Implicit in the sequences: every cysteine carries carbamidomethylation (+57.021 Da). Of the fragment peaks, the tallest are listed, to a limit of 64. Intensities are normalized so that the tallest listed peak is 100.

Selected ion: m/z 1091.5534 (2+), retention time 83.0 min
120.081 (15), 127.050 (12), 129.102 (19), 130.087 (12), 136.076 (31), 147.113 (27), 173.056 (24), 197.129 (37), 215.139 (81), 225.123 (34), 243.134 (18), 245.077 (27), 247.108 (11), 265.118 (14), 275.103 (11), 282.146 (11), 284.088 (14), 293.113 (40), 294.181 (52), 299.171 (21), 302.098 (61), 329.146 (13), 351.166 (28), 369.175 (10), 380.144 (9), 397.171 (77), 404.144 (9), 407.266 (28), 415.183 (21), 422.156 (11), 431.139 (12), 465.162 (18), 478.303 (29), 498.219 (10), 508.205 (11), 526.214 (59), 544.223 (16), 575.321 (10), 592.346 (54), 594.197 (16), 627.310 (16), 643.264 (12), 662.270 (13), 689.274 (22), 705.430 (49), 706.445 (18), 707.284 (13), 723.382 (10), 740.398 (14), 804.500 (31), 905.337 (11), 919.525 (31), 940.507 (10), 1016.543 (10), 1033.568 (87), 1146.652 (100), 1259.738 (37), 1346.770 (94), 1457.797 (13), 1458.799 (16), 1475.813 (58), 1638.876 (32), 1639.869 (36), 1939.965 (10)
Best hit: unassigned

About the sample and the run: The sample: organism: Metallosphaera javensis; material: whole cells; treatment: none (host monoculture). Digestion was done with trypsin. Acquisition: HCD on Orbitrap Exploris 480.